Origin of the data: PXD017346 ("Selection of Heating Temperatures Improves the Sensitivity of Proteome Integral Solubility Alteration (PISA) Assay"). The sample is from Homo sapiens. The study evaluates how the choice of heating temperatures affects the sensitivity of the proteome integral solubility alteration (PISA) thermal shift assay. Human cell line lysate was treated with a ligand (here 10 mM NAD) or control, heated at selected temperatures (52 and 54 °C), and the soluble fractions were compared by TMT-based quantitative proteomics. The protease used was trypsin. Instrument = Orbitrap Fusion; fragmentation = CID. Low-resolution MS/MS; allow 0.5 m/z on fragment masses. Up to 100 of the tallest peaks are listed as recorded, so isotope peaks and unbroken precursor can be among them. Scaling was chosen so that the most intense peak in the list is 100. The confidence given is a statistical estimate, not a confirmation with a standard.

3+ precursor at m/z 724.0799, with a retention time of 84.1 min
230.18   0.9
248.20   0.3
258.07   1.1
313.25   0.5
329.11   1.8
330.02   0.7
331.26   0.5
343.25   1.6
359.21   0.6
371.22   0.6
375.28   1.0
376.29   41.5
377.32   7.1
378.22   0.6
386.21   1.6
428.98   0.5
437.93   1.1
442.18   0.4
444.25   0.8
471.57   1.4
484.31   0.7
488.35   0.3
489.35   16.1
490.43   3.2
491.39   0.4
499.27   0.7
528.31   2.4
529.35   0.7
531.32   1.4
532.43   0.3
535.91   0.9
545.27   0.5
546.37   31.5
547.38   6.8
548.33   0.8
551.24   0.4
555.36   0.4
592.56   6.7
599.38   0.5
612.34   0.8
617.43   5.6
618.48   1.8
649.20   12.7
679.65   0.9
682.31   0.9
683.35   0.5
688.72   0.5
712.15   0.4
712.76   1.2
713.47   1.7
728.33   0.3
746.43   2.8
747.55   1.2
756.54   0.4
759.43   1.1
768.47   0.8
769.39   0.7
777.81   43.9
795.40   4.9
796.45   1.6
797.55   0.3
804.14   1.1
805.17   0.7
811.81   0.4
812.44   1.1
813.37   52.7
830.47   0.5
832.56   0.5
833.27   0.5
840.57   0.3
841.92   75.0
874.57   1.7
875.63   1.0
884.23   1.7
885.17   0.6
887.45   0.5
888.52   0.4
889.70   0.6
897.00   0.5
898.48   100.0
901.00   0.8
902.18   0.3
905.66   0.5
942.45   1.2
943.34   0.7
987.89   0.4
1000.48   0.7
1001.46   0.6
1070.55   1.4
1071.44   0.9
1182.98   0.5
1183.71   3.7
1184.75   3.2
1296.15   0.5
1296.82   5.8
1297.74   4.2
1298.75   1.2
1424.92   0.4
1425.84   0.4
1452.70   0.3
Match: [TMT6plex]-ITSC[Trioxidation]IFQLLQEAGIK[TMT6plex] - 85%; or something else - 15%
PTMs: a TMT 6/10/11-plex tag on the N-terminus, trioxidation on C4 and a TMT 6/10/11-plex tag on K15
Elemental formula: C91[13C]8H166N20[15N]2O29S
Monoisotopic mass: 2169.2121 Da
Error: +2.7 ppm
Matched intensity: 68%
Backbone bonds with an ion: 8 of 14
Source protein: Bifunctional phosphoribosylaminoimidazole carboxylase/phosphoribosylaminoimidazole succinocarboxamide synthetase (PAICS, P22234)
Protein positions: 60-74
Precursor neutral mass: 2169.218 Da
Residues the ladder does not order: I1-I5, F6-L8
Peak identities:
376.29,y1+
377.32,y1+ iso1
489.35,y2+
490.43,y2+ iso1
528.31,y3-H2O+
529.35,y3-H2O+ iso1
546.37,y3+
547.38,y3+ iso1
592.56,b8++
617.43,y4+
618.48,y4+ iso1
649.20,b9++
746.43,y5+
747.55,y5+ iso1
777.81,b11++
795.40,b5+
796.45,b5+ iso1
813.37,b12++
841.92,b13++
1183.71,b8+
1184.75,b8+ iso1
1296.82,b9+
1297.74,b9+ iso1